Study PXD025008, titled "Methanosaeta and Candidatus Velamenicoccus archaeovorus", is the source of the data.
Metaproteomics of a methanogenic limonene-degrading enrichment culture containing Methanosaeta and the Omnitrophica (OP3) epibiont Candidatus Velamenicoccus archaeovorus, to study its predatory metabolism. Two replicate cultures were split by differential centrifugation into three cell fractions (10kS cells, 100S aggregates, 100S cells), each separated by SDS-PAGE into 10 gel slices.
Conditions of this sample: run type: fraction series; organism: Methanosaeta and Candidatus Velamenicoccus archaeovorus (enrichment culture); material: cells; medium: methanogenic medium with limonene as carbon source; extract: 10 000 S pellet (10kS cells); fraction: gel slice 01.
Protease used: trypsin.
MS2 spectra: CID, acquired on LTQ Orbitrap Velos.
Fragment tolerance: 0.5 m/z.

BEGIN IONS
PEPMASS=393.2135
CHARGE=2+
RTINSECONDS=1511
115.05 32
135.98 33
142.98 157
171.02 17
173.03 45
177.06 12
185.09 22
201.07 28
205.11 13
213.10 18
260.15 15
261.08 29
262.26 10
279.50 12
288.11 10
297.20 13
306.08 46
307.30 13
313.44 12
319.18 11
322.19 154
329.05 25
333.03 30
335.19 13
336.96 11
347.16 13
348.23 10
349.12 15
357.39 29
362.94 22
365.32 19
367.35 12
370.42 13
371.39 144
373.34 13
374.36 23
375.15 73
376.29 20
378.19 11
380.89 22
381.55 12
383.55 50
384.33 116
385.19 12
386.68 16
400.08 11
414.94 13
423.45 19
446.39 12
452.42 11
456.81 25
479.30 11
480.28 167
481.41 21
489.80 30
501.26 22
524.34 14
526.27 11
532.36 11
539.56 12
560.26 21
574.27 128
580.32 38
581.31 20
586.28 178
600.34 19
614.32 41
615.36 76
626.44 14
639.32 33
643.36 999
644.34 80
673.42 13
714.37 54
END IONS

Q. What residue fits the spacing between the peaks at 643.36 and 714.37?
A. Delta = 71.01; match: alanine (A) (residue mass 71.04).

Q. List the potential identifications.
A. AAYGYLK, very high, 99%

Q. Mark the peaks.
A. 480.28 y4 | 643.36 y5 | 322.19 y5²⁺ | 714.37 y6 | 142.98 b2 | 306.08 b3 | 639.32 b6 | 115.05 a2 | 384.33 precursor-H2O²⁺ | 135.98 immonium Y | 481.41 y4 M+1 | 644.34 y5 M+1

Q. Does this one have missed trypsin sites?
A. The peptide contains none.